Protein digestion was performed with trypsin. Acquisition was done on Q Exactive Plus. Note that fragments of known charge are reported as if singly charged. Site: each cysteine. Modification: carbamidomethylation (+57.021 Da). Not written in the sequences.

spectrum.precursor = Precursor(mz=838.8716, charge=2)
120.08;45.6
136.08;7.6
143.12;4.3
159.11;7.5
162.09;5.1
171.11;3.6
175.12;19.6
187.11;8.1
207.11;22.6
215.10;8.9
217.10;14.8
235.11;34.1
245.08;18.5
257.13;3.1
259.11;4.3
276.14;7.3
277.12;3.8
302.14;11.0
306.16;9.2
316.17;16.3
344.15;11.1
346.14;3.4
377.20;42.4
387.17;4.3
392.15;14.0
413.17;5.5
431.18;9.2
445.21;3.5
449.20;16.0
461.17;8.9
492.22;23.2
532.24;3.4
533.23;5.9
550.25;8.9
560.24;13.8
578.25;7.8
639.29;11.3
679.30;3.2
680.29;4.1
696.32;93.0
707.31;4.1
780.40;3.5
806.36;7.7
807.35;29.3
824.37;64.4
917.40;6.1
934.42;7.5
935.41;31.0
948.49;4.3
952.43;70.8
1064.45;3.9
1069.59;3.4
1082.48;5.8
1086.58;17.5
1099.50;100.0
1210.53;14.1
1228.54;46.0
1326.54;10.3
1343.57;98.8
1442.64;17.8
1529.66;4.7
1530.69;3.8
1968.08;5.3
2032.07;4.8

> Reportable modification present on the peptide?
No, none.

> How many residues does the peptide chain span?
Residues: 14.

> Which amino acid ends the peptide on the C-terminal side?
R, that is, arginine.

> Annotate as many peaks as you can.
120.08 immonium F, 159.11 int. SV-CO, 175.12 y1, 187.11 int. SV, 207.11 a2, 215.10 int. VD, 217.10 b2-H2O, 235.11 b2, 245.08 int. DE, 257.13 int. QQ, 259.11 int. EF-H2O, 276.14 int. FQ, 277.12 int. EF, 302.14 int. SVD, 306.16 y2, 316.17 b3-H2O, 344.15 int. VDE, 377.20 y3, 392.15 int. DEF, 449.20 b4, 492.22 y4, 550.25 y9²⁺, 560.24 b5-H2O, 578.25 b5, 639.29 y5, 696.32 y6, 707.31 b6-H2O, 806.36 y7-H2O, 807.35 y7-NH3, 824.37 y7, 934.42 y8-H2O, 935.41 y8-NH3, 952.43 y8, 1082.48 y9-NH3, 1099.50 y9, 1210.53 y10-H2O, 1228.54 y10, 1326.54 y11-NH3, 1343.57 y11, 1442.64 y12, 1529.66 y13

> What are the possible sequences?
FSVDEFQQGFDAMR, probability 99%